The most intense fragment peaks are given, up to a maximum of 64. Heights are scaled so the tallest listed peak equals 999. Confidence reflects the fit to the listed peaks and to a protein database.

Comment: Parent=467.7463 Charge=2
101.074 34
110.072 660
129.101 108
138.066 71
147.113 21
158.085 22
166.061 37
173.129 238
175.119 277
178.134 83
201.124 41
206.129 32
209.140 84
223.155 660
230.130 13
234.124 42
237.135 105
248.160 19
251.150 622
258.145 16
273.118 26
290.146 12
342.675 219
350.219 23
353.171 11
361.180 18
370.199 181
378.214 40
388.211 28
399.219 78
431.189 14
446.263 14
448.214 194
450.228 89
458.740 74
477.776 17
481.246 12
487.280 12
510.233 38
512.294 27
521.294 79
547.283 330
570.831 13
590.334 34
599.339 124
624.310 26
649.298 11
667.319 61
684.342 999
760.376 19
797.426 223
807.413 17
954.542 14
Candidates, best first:
  HLHVSADR: 99%
Modifications: none | Matched intensity: 79% | Bond coverage: 7 of 7 | Precursor neutral mass: 933.478 Da | Order not shown by the fragments: none
Assigned peaks:
101.074 34 "?"
110.072 660 "immonium H"
129.101 108 "?"
138.066 71 "?"
147.113 21 "?"
158.085 22 "?"
166.061 37 "?"
173.129 238 "?"
175.119 277 "y1"
178.134 83 "?"
201.124 41 "?"
206.129 32 "?"
209.140 84 "int. HV-CO"
223.155 660 "a2"
230.130 13 "?"
234.124 42 "?"
237.135 105 "int. HV"
248.160 19 "?"
251.150 622 "b2"
258.145 16 "int. VSA"
273.118 26 "y2-NH3"
290.146 12 "y2"
342.675 219 "y6 2+"
350.219 23 "int. LHV"
353.171 11 "?"
361.180 18 "y3"
370.199 181 "b3-H2O"
378.214 40 "?"
388.211 28 "b3"
399.219 78 "y7 2+"
431.189 14 "y4-NH3"
446.263 14 "?"
448.214 194 "y4"
450.228 89 "?"
458.740 74 "parent-H2O 2+"
477.776 17 "?"
481.246 12 "?"
487.280 12 "b4"
510.233 38 "?"
512.294 27 "?"
521.294 79 "?"
547.283 330 "y5"
570.831 13 "?"
590.334 34 "?"
599.339 124 "?"
624.310 26 "?"
649.298 11 "?"
667.319 61 "y6-NH3"
684.342 999 "y6"
760.376 19 "b7"
797.426 223 "y7"
807.413 17 "?"
954.542 14 "?"

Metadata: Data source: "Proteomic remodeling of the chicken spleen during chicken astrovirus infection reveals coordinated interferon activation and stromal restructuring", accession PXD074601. In terms of species, the sample is from Gallus gallus. Sample conditions: strain: specific-pathogen-free White Leghorn; material: spleen; time: 4 days post-infection. The proteins had been digested by trypsin. What were the spectra measured on? Q Exactive.